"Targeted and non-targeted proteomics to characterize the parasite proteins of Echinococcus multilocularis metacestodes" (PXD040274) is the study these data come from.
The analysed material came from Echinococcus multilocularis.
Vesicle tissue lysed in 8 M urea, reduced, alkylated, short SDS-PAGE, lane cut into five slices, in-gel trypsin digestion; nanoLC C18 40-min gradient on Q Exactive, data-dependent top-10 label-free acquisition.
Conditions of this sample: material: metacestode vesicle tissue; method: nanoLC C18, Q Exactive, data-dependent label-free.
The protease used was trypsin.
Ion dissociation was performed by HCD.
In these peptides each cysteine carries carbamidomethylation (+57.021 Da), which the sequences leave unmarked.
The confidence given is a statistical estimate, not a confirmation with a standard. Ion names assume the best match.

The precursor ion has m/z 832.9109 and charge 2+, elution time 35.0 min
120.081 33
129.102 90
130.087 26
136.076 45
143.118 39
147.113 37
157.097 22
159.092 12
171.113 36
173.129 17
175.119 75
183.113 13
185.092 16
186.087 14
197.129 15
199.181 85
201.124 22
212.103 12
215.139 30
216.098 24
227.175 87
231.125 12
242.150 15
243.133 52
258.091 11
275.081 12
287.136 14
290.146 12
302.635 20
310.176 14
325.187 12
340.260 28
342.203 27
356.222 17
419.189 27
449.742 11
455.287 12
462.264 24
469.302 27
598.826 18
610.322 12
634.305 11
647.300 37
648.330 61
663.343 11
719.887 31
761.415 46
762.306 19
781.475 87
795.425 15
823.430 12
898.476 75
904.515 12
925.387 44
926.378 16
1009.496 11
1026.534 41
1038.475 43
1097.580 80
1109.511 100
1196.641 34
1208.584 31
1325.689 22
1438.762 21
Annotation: 175.119 y1 +R | 290.146 y2 +D | 419.189 y3 +E | 647.300 y5 +ID | 925.387 y7 +YD | 1038.475 y8 +L | 1109.511 y9 +A | 1208.584 y10 +V | 171.113 b2 +GI | 242.150 b3 +A | 610.322 b7-NH3 | 143.118 a2 | 287.136 internal ANT | 136.076 immonium Y
Top hit: GIANTVALYDIDEDR
Estimated confidence: near certain
Modifications: none | Molecular formula: C71H113N19O27 | Calculated monoisotopic mass: 1663.8053 Da | Precursor mass error: +1.2 ppm | Backbone bonds with an ion: 10 of 14 | Measured neutral mass: 1663.807 Da
Probable second peptide in the scan: LILEVAQHLGESTVR (2+, m/z 832.97): 227.175 b2 | 340.260 b3 | 462.264 y4 | 469.302 b4 | 648.330 y6 | 761.415 y7 | 898.476 y8 | 1026.534 y9 | 1196.641 y11 | 1325.689 y12 | 1438.762 y13